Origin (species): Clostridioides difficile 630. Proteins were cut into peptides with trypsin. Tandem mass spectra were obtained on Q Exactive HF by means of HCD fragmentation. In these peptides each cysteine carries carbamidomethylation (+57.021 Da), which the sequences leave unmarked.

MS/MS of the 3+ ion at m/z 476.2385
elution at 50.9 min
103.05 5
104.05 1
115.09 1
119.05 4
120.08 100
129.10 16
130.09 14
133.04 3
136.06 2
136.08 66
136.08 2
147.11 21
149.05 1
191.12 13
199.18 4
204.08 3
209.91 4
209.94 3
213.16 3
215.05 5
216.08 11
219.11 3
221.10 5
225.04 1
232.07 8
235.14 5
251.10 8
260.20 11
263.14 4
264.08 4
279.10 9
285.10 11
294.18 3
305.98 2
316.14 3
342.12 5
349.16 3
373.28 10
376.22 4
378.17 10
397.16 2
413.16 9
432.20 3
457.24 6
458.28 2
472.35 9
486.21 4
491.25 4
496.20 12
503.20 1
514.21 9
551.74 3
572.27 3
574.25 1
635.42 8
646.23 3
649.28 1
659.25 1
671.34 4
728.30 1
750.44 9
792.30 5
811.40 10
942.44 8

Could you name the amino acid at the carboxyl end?
K = lysine.

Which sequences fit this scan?
1) M(ox)HGATYDYVLLK, probability 99%

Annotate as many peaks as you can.
M immonium at 104.05; y1-H2O at 129.10; y1-NH3 at 130.09; Y immonium at 136.08; y1 at 147.11; b2-CH4SO at 221.10; y2 at 260.20; b2 at 285.10; b3 at 342.12; b4-CH4SO at 349.16; y3 at 373.28; int YVL at 376.22; int DYV at 378.17; b4 at 413.16; y4 at 472.35; int DYVL at 491.25; b5-H2O at 496.20; b5 at 514.21; y5 at 635.42; b6-H2O at 659.25; b7-CH4SO at 728.30; y6 at 750.44; b7 at 792.30